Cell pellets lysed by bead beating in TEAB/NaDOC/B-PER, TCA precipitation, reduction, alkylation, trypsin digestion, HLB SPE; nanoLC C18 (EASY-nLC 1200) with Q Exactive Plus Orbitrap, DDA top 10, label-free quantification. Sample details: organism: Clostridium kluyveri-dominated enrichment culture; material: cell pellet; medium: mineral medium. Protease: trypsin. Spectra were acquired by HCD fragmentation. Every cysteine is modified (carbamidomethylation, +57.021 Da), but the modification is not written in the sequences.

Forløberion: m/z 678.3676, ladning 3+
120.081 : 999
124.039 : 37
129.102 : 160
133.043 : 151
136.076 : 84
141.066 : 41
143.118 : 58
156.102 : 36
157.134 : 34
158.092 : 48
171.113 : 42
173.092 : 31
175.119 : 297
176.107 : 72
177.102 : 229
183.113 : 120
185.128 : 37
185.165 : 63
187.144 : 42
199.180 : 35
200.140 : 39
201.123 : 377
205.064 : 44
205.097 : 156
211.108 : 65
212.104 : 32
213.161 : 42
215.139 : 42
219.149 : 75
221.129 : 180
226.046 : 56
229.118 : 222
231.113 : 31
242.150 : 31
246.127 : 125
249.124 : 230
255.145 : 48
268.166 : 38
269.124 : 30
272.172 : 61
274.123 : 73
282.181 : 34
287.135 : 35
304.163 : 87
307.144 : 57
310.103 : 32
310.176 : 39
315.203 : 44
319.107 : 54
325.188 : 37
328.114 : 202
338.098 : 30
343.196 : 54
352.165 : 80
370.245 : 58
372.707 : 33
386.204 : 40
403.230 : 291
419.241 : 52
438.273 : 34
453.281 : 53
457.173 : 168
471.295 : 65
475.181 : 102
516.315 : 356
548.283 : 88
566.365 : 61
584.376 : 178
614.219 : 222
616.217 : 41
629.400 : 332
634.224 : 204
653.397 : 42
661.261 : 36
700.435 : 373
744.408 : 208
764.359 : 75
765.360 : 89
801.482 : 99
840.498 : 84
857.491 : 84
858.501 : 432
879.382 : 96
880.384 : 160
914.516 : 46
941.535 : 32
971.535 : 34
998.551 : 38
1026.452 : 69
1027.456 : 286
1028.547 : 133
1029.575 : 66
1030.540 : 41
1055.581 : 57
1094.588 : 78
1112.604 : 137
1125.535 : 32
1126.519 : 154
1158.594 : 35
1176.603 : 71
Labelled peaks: 175.119 -> y1; 304.163 -> y2; 403.230 -> y3; 516.315 -> y4; 629.400 -> y5; 315.203 -> y5^2; 700.435 -> y6; 801.482 -> y7; 858.501 -> y8; 1176.603 -> y12; 370.245 -> b4; 471.295 -> b5; 584.376 -> b6; 744.408 -> b7; 372.707 -> b7^2; 857.491 -> b8; 914.516 -> b9; 971.535 -> b10; 1028.547 -> b11; 158.092 -> y1-NH3; 287.135 -> y2-NH3; 386.204 -> y3-NH3; 840.498 -> y8-H2O; 941.535 -> y9-CH4SO; 1055.581 -> y11-CH4SO; 1112.604 -> y12-CH4SO; 1158.594 -> y12-H2O; 282.181 -> b3-NH3; 453.281 -> b5-H2O; 566.365 -> b6-H2O; 242.150 -> internal GLA; 319.107 -> internal GGGM[+15.9949]; 343.196 -> internal GLAT; 133.043 -> imm C(cam)
Match: KGLATLCIGGGM[+15.9949]GTALIVER
Match confidence: almost certain
Modifications: oxidation on M12
Elemental formula: C86H153N25O27S2
Theoretical neutral mass: 2032.0809 Da
Error: +0.0 ppm
Bond coverage: 16 of 19
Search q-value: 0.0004
Measured neutral mass: 2032.081 Da
Order not shown by the fragments: K1-A4